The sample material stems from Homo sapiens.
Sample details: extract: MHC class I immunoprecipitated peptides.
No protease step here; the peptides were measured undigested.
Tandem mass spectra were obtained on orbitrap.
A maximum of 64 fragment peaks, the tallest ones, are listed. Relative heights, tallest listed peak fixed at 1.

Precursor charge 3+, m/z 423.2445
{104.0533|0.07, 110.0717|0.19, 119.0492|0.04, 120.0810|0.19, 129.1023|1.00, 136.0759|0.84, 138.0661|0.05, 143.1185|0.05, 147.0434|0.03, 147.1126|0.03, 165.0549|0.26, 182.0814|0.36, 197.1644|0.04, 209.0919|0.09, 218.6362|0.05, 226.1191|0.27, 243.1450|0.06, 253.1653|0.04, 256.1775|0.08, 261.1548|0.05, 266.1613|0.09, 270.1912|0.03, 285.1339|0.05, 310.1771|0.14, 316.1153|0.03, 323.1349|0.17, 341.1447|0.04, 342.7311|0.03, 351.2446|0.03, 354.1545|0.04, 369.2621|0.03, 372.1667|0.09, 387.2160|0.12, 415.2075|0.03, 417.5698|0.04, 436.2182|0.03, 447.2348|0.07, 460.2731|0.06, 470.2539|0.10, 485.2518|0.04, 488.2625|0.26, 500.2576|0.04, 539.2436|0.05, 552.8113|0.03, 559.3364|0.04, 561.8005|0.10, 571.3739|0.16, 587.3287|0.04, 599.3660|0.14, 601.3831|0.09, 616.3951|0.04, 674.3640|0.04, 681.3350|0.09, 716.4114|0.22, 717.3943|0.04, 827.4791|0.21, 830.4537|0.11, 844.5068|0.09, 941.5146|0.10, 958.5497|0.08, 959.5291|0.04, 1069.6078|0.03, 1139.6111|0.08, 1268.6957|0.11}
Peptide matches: {"KLRAFLDNKY": "firm"}
PTMs: none | Molecular formula: C59H94N16O15 | Calculated monoisotopic mass: 1266.7085 Da | Precursor error: +2.5 ppm | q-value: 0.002 | Taxon: Homo sapiens | Observed mass: 1266.712 Da
Assignments: imm(F) (120.0810), imm(Y) (136.0759), y1 (182.0814), y2 (310.1771), precursor-NH3+++ (417.5698), y4 (539.2436), y9-NH3++ (561.8005), b5-NH3 (599.3660), b5 (616.3951), b7-NH3 (827.4791), b7 (844.5068), b8-NH3 (941.5146), b8 (958.5497)